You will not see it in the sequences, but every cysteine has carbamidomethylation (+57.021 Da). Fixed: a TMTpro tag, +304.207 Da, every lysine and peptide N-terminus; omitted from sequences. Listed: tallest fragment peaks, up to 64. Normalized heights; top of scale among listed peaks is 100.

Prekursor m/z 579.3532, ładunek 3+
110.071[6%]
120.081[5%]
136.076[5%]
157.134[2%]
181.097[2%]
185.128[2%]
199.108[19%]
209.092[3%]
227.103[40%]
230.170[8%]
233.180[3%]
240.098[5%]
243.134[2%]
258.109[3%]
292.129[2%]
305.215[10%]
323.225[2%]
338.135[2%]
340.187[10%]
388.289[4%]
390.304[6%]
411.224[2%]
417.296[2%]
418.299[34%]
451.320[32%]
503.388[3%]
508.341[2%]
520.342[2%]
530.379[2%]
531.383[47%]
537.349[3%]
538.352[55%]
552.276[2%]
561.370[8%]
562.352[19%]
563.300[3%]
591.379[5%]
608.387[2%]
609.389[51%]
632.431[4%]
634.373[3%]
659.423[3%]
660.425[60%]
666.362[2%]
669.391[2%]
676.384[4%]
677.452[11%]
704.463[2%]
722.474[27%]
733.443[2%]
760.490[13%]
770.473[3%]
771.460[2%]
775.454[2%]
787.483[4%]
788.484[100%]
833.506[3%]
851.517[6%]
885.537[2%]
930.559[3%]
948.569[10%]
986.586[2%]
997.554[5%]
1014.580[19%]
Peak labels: 451.320 y(1)+ | 538.352 y(2)+ | 609.389 y(3)+ | 722.474 y(4)+ | 851.517 y(5)+ | 948.569 y(6)+ | 418.299 b(1)+ | 531.383 b(2)+ | 660.425 b(3)+ | 788.484 b(4)+ | 885.537 b(5)+ | 1014.580 b(6)+ | 520.342 y(2)-H2O+ | 591.379 y(3)-H2O+ | 704.463 y(4)-H2O+ | 833.506 y(5)-H2O+ | 930.559 y(6)-H2O+ | 770.473 b(4)-H2O+ | 771.460 b(4)-NH3+ | 997.554 b(6)-NH3+ | 390.304 a(1)+ | 503.388 a(2)+ | 632.431 a(3)+ | 760.490 a(4)+ | 986.586 a(6)+ | 157.134 int(LA-CO) | 185.128 int(LA) | 199.108 int(PE-CO) | 209.092 int(PE-H2O) | 227.103 int(PE) | 240.098 int(EQ-H2O) | 243.134 int(IE) | 258.109 int(EQ) | 340.187 int(PEL) | 411.224 int(PELA) | 305.215 intact tag
Possible identities:
- LIEQPELASK	99%
Mods: only the fixed ones
Elemental formula: C66[13C]14H136N14[15N]4O23
Calculated monoisotopic mass: 1735.0377 Da
Intensity explained: 84%
Bond coverage: 9 of 9
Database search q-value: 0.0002
Protein's organism: Rattus norvegicus
Stretches of unproven order: none

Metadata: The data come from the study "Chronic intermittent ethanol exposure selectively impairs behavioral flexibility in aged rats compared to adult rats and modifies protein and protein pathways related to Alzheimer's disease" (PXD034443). The sample was obtained from Rattus norvegicus. Recorded for this sample: material: hippocampus; time: young adult (8 weeks old at start); tmt mix: ethanol gavage and water gavage rats; fraction: 3. Cleavage enzyme: trypsin. Spectra were acquired on Q Exactive HF.